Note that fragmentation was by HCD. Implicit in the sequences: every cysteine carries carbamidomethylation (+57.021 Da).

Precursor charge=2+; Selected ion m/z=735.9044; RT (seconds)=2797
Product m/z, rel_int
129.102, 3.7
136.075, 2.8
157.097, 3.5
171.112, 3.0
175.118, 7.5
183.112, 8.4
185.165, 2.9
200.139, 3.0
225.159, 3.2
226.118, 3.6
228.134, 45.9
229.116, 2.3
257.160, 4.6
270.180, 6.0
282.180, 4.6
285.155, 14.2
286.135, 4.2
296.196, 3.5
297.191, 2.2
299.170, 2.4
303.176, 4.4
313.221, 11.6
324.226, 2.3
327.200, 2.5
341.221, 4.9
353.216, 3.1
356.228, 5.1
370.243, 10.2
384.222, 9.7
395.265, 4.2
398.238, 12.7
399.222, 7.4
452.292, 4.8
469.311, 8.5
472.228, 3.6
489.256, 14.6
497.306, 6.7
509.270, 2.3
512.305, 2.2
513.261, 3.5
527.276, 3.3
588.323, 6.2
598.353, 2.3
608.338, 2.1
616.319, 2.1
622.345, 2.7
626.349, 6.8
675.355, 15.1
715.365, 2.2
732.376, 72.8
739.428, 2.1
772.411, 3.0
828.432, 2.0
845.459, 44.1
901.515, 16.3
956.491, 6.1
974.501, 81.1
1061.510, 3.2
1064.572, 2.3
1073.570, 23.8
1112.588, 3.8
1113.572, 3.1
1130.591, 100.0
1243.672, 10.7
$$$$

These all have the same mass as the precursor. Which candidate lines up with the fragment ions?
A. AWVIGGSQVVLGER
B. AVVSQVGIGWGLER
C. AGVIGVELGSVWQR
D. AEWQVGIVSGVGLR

The answer is C.

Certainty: almost certain, 99%
Fragment annotation:
129.10: int. GV-CO
157.10: int. GV
171.11: int. IG
175.12: y1
200.14: a3
228.13: b3
229.12: int. VE
270.18: int. GVI
303.18: y2
313.22: a4
327.20: int. GVIG
341.22: b4
370.24: a5
398.24: b5
399.22: int. IGVE
469.31: a6
472.23: y3-NH3
489.26: y3
497.31: b6
588.32: y4
598.35: a7
608.34: b7-H2O
622.35: y11^2
626.35: b7
675.36: y5
732.38: y6
739.43: b8
828.43: y7-NH3
845.46: y7
956.49: y8-H2O
974.50: y8
1073.57: y9
1112.59: y10-H2O
1113.57: y10-NH3
1130.59: y10
1243.67: y11